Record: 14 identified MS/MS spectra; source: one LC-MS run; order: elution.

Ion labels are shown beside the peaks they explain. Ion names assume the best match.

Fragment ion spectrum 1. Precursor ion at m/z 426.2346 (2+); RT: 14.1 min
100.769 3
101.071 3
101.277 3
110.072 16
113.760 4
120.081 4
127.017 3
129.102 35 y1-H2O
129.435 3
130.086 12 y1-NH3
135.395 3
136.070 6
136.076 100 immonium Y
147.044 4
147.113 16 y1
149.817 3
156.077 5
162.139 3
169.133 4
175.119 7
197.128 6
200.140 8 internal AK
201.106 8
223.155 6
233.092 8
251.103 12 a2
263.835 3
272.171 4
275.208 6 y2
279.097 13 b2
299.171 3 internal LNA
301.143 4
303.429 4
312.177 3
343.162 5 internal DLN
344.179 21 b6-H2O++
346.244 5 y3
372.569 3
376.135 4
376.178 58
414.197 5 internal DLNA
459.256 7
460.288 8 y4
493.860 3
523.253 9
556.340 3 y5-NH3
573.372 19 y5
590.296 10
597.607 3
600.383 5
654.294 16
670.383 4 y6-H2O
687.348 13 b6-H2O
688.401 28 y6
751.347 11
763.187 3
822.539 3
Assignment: YDLNAKK (0.99)
Calculated monoisotopic mass: 850.4549 Da | Cleavages seen: 6 of 6

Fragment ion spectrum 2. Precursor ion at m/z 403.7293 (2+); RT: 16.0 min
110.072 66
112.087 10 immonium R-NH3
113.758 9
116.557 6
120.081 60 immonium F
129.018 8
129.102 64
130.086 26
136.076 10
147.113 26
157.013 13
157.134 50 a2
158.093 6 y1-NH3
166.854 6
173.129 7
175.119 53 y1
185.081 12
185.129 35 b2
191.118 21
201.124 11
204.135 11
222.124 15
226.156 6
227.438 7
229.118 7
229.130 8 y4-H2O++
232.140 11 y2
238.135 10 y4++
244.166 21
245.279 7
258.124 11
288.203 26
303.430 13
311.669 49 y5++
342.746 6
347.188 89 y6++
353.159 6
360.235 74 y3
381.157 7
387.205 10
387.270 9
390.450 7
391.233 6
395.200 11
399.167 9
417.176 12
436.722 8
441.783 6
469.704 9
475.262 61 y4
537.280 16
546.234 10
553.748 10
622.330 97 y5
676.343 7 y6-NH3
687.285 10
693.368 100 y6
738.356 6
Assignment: IAFDKGR (0.99)
Calculated monoisotopic mass: 805.4446 Da | Cleavages seen: 6 of 6

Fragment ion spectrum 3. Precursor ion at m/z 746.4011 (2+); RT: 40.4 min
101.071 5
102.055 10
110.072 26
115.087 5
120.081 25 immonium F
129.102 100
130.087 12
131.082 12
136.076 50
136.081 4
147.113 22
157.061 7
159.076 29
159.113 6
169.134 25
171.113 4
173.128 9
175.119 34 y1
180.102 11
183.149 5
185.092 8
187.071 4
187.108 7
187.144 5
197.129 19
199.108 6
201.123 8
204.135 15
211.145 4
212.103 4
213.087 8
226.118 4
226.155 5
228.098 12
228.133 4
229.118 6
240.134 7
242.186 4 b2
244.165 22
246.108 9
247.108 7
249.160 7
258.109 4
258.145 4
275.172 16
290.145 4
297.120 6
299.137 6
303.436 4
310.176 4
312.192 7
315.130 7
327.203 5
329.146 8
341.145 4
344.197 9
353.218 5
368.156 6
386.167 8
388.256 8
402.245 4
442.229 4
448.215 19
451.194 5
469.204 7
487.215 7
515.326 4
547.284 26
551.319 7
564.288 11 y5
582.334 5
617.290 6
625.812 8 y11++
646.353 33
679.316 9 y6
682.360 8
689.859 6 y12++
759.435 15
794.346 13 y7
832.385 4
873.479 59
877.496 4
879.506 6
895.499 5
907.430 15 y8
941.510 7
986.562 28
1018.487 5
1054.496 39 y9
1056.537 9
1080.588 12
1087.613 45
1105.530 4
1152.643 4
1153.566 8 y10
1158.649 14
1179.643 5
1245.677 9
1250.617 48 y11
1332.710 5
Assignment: IKPVFIDDANFGR (0.99)
Calculated monoisotopic mass: 1490.7882 Da | Cleavages seen: 9 of 12
Probably mixed in: SASSATINLVVSADR [z=2] - b2 159.076, b3 246.108, y2 290.145, y4 448.215, y5 547.284, y6 646.353, y7 759.435, y8 873.479, y9 986.562, y10 1087.613, y11 1158.649, y12 1245.677, y13 1332.710

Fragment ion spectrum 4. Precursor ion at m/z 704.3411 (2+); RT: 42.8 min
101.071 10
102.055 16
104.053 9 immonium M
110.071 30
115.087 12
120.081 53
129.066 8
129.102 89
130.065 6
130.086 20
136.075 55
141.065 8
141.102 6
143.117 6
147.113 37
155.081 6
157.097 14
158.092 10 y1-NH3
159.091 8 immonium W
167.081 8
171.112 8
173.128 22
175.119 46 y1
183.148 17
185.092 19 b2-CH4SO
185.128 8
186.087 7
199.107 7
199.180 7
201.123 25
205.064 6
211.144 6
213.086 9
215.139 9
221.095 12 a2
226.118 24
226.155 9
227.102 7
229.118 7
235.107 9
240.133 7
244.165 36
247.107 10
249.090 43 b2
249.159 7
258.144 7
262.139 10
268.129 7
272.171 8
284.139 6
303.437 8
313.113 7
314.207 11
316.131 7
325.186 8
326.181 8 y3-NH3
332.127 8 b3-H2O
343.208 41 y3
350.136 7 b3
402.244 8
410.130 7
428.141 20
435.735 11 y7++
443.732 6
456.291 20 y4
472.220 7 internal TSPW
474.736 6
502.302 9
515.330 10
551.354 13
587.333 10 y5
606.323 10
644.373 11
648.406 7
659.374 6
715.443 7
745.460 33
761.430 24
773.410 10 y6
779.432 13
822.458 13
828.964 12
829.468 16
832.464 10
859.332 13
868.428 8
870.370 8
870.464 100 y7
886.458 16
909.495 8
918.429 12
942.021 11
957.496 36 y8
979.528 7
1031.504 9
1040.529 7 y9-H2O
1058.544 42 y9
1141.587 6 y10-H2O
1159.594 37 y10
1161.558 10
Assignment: M(+15.99)TTTSPWMLPAR (0.99)
Calculated monoisotopic mass: 1406.6686 Da | Cleavages seen: 9 of 11

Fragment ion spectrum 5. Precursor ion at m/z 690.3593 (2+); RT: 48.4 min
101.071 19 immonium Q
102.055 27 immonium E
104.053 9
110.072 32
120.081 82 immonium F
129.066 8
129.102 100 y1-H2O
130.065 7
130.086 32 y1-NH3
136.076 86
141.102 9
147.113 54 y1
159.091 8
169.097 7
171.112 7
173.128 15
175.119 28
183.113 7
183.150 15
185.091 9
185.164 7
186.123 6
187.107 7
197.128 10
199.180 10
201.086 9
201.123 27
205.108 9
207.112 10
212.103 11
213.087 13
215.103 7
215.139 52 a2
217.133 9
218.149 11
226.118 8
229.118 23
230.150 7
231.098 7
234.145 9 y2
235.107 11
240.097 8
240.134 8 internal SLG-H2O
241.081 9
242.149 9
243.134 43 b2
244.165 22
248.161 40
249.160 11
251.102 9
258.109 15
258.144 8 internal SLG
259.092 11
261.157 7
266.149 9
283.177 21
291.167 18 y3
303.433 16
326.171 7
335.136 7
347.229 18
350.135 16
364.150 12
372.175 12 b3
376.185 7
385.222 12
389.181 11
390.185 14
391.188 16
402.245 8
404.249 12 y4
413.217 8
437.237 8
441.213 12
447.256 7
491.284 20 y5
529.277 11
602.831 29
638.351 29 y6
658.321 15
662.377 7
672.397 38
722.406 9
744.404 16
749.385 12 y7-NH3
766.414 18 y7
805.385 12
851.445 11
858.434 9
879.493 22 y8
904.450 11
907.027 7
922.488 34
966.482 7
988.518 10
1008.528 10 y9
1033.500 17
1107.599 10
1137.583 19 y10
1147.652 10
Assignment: LEEELQFSLGSK (0.99)
Calculated monoisotopic mass: 1378.6980 Da | Cleavages seen: 10 of 11

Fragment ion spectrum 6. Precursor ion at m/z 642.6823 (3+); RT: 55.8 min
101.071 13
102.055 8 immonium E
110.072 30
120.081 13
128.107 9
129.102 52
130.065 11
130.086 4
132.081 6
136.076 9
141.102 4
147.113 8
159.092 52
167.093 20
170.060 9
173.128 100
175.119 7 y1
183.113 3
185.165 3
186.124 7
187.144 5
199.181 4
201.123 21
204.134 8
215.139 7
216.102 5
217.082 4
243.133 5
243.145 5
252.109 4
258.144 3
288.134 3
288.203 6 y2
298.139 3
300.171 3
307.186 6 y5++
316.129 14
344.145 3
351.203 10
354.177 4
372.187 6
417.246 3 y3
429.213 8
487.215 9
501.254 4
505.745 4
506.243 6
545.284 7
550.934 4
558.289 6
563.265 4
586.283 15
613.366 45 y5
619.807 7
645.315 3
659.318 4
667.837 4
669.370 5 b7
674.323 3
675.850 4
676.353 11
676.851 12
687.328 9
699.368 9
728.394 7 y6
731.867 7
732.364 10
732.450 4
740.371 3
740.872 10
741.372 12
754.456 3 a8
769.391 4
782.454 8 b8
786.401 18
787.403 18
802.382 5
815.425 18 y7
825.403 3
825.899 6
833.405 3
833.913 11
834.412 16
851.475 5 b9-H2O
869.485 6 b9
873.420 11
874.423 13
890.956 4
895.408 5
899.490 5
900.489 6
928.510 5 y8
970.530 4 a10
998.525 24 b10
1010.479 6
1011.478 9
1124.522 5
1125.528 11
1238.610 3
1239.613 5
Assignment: TGGPRSLLSELSDPVELR (0.99)
Calculated monoisotopic mass: 1925.0218 Da | Cleavages seen: 10 of 17

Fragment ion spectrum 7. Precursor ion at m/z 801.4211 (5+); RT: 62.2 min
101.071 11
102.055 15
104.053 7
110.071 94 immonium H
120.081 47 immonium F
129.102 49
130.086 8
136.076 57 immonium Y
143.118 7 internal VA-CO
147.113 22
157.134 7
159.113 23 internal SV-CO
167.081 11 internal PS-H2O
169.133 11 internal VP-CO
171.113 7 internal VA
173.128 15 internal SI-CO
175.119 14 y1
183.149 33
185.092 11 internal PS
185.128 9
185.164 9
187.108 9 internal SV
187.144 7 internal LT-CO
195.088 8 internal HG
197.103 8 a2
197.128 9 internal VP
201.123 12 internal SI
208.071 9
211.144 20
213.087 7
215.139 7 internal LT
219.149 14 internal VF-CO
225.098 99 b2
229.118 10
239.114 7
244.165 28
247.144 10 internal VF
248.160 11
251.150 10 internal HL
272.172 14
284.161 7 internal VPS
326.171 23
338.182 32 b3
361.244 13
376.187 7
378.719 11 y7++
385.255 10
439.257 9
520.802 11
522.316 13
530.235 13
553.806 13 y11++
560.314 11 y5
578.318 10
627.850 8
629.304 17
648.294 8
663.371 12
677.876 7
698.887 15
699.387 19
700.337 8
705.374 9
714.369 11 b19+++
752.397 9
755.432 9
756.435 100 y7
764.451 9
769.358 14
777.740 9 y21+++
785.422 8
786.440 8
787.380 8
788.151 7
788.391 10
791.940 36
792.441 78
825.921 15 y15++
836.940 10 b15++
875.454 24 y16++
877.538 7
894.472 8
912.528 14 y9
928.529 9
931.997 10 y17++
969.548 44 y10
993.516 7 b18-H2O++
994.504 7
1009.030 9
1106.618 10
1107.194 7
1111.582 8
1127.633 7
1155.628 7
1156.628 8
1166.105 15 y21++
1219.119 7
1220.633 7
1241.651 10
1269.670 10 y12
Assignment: SHLTSISVFVDHHLVPSFHLVAFYYHGGVPVANSLR (0.90)
Calculated monoisotopic mass: 4002.0693 Da | Cleavages seen: 13 of 35

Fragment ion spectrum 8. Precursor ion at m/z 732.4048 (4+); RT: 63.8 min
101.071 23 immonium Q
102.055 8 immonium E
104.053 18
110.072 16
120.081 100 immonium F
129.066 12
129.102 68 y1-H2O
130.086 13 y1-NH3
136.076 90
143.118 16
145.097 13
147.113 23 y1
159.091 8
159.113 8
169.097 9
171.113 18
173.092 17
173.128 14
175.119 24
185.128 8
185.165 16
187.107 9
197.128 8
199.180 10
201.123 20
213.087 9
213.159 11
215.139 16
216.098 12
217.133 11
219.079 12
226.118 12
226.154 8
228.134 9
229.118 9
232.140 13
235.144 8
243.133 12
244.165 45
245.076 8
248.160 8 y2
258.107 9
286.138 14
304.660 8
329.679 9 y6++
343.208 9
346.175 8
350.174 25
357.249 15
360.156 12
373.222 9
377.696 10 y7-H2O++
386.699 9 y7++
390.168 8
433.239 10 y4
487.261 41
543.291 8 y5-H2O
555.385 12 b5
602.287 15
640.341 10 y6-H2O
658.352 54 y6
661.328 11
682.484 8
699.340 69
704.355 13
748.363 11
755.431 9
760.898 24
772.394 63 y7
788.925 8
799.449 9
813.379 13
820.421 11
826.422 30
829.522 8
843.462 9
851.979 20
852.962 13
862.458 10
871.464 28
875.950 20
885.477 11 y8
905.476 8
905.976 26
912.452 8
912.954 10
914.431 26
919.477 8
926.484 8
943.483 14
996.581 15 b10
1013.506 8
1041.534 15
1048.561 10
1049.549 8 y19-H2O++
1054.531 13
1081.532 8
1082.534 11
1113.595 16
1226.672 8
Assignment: KTLLVQAGGQIEQISQSFLLNPQGQTK (0.90)
Calculated monoisotopic mass: 2925.5924 Da | Cleavages seen: 8 of 26
Probably mixed in: TPKFFKPAMPFDLMVYVTNPDGSPAR [z=4] - y1 175.119, y3 343.208, y5 487.261, y6 602.287, y7 699.340, y8 813.379, y9 914.431, y10 1013.506, b9 1048.561

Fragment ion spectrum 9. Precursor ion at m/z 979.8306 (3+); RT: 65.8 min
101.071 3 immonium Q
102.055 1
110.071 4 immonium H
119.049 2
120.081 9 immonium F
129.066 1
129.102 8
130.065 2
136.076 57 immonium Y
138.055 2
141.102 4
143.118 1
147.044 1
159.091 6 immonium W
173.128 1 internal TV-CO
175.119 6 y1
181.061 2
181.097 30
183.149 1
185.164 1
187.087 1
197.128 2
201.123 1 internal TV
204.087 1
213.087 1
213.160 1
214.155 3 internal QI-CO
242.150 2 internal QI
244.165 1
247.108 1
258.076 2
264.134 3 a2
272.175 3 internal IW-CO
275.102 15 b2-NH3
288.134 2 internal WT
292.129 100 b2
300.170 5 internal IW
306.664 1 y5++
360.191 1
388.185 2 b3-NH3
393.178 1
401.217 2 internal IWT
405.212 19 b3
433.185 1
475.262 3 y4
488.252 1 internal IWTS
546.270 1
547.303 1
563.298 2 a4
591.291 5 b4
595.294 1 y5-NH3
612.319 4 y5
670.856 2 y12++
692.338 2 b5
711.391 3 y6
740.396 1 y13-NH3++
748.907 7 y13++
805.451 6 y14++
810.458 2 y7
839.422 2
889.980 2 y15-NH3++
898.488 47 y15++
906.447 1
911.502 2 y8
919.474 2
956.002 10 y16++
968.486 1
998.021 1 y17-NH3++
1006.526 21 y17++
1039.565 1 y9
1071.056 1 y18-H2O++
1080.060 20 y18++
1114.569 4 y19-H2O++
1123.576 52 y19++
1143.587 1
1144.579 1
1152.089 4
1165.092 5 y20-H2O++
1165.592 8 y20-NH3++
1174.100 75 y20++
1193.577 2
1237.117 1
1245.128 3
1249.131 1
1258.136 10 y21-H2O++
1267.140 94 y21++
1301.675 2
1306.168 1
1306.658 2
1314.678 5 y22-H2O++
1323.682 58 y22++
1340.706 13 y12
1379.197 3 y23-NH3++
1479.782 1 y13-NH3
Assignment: YQIWTSFTDWLRPGFQTVVHSVNR (0.99)
Calculated monoisotopic mass: 2936.4722 Da | Cleavages seen: 18 of 23

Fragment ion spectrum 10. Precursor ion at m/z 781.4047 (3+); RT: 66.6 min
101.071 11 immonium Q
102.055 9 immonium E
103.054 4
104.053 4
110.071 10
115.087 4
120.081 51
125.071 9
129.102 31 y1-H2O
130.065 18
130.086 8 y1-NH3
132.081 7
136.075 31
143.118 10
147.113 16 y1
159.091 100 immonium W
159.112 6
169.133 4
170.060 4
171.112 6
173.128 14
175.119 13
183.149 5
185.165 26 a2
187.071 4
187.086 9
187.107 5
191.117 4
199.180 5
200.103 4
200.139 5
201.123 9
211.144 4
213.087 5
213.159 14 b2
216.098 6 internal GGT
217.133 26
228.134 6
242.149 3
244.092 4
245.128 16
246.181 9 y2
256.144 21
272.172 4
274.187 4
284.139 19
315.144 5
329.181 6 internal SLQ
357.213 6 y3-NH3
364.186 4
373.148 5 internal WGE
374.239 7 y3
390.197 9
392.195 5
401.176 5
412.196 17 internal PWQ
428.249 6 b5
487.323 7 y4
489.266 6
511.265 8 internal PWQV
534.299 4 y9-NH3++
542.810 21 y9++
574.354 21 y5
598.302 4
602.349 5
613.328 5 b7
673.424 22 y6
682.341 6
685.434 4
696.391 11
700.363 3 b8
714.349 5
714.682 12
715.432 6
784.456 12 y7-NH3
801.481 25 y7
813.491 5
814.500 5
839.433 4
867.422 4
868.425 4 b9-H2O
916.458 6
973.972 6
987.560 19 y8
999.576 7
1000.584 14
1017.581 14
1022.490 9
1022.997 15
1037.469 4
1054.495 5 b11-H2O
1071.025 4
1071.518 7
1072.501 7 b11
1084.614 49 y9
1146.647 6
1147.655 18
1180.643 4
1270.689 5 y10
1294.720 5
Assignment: IVGGTNASWGEWPWQVSLQVK (0.99)
Calculated monoisotopic mass: 2341.1855 Da | Cleavages seen: 14 of 20

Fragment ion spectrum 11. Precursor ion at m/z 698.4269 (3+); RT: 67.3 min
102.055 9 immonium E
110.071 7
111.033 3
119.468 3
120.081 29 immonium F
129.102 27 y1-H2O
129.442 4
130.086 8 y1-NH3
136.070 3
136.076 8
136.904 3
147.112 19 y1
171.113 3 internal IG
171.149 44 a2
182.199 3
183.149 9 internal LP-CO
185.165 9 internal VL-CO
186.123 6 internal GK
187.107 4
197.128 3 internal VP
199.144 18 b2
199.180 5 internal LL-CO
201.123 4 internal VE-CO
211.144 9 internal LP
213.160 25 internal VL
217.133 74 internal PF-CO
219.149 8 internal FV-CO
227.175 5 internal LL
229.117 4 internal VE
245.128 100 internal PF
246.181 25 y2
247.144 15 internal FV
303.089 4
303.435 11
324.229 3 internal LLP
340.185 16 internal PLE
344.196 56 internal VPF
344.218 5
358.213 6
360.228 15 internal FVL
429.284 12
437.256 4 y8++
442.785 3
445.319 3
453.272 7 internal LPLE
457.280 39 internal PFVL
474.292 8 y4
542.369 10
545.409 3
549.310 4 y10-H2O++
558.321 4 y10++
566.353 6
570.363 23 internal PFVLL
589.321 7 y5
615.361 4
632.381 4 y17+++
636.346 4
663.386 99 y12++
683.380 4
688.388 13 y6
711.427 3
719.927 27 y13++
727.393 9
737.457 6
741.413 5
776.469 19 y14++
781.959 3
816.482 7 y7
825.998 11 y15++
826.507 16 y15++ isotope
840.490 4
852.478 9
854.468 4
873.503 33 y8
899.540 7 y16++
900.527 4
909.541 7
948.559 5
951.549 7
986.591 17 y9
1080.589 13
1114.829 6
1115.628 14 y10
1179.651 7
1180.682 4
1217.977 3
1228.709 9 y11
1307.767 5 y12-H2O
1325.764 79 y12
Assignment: VVPFVLLPLEIGKVDVEVK (0.99)
Calculated monoisotopic mass: 2092.2548 Da | Cleavages seen: 16 of 18

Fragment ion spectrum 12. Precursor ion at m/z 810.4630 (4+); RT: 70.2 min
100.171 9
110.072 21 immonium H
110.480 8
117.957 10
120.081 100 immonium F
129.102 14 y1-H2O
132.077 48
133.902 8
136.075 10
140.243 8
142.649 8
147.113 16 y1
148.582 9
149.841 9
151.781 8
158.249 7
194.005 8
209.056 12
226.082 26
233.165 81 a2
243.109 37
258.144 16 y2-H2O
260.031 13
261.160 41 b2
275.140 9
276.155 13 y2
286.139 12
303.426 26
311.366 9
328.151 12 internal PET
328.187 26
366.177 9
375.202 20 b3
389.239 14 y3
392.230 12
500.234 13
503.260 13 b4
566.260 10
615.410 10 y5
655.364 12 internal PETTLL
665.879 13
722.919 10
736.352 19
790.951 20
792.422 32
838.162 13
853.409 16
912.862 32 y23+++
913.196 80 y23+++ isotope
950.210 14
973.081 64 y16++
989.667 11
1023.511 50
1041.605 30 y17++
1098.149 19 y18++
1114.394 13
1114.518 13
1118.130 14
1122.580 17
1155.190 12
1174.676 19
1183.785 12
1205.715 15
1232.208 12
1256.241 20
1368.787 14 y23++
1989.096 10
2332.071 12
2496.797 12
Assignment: FLNQPETTLLHPIIQFDRSFLLLILEK (0.90)
Calculated monoisotopic mass: 3237.8166 Da | Cleavages seen: 10 of 26

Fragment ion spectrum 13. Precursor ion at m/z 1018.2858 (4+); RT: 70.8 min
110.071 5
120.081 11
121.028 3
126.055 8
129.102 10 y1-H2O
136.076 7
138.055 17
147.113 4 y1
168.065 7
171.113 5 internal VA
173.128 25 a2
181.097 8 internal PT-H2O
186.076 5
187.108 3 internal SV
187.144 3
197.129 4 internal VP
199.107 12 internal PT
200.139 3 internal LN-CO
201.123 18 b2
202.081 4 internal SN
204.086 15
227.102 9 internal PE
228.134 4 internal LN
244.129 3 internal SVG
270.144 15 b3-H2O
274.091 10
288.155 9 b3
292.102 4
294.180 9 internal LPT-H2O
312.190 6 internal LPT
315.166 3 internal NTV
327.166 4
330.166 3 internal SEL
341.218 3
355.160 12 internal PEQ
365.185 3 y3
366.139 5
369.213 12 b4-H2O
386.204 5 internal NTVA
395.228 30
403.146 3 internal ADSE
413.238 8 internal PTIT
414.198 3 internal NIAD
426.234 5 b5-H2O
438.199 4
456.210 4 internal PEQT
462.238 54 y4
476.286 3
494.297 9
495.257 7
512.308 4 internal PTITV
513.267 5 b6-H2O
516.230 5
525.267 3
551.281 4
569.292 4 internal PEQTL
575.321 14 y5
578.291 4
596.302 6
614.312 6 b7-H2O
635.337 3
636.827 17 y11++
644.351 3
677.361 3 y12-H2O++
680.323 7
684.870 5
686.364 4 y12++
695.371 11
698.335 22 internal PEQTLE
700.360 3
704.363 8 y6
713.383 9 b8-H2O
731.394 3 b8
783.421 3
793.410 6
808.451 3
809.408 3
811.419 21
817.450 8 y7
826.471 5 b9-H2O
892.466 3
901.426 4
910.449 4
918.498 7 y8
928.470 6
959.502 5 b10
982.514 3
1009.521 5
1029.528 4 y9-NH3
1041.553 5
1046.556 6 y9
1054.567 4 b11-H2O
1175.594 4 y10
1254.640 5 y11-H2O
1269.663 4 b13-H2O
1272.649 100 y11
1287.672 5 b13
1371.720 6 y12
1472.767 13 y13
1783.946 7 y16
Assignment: SISVGSTVLDLNTVASNIADSELPTITVPEQTLEIPSMK (0.90)
Calculated monoisotopic mass: 4069.1028 Da | Cleavages seen: 18 of 38

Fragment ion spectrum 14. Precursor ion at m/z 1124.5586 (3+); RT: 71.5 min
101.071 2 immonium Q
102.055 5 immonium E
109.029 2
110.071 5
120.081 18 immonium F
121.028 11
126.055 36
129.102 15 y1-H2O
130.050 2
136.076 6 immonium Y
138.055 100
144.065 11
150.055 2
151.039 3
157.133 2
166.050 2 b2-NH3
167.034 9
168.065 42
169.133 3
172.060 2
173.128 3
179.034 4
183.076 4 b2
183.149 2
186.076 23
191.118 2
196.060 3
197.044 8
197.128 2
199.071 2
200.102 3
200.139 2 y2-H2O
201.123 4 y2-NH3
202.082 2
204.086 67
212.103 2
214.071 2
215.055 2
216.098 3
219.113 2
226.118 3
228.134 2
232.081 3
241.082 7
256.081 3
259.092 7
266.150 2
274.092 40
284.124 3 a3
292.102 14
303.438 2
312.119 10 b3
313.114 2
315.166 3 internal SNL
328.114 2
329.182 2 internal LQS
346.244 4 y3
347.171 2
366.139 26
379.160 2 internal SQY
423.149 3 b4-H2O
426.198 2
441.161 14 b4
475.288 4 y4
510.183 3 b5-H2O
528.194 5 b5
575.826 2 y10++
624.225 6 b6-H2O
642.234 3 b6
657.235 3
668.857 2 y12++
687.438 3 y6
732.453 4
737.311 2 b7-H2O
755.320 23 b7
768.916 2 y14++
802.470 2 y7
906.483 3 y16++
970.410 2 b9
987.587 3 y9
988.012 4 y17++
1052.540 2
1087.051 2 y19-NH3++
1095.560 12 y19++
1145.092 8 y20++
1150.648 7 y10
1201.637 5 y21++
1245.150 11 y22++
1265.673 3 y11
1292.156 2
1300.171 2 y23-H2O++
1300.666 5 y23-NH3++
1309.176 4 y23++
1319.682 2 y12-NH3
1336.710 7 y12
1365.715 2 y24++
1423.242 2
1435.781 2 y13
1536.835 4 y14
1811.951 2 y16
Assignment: (-17.03)-QAEESNLQSLVSQYFQTVADYGKDLVEKAK (0.99)
Calculated monoisotopic mass: 3370.6569 Da | Cleavages seen: 22 of 29

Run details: The proteins were cleaved with trypsin. Note that the instrument was Q Exactive HF-X.